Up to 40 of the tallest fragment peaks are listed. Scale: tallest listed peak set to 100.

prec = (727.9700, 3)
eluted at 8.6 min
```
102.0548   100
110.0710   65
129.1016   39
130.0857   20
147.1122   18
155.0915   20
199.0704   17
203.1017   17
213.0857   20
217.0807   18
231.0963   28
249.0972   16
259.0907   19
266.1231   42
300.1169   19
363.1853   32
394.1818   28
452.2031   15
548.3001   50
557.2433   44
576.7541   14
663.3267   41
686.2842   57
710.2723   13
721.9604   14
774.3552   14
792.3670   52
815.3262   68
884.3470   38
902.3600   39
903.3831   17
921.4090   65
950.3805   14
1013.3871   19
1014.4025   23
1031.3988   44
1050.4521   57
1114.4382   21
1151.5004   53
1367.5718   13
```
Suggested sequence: HQQYEESETEEEDGKSEK 0.99
Error: -4.6 ppm | Share of listed intensity explained: 94% | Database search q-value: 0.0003 | From protein: Membrane-associated progesterone receptor component 1-like (LOC116289584, A0A6P8HII7) | Stretches of unproven order: H1-Q2, G14-K15, S16-E17
Assigned peaks: [(102.05, "imm(E)"), (815.33, "b6"), (110.07, "imm(H)"), (921.41, "y8"), (686.28, "b5"), (1050.45, "y9"), (1151.50, "y10"), (792.37, "y7"), (548.30, "y5"), (1031.40, "b8"), (557.24, "b4"), (266.12, "b2"), (663.33, "y6"), (902.36, "b7"), (129.10, "y1-H2O"), (884.35, "b7-H2O"), (363.19, "y3"), (231.10, "internal-ET"), (394.18, "b3"), (1014.40, "y17-NH3++"), (1114.44, "b9-H2O"), (130.09, "y1-NH3"), (213.09, "internal-ET-H2O"), (259.09, "internal-EE"), (1013.39, "b8-H2O"), (147.11, "y1"), (217.08, "internal-ES"), (203.10, "internal-ET-CO"), (199.07, "internal-ES-H2O"), (249.10, "b2-NH3"), (452.20, "y8-H2O++"), (721.96, "precursor-H2O+++"), (774.36, "y7-H2O"), (950.38, "y16-NH3++"), (1367.57, "y12")]

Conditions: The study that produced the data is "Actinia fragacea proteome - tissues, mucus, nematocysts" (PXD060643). The sample derives from Actinia fragacea. Sample conditions: extract: SDT buffer protein extract, trypsin digest. Digested with trypsin. The measurements were made on Q Exactive HF.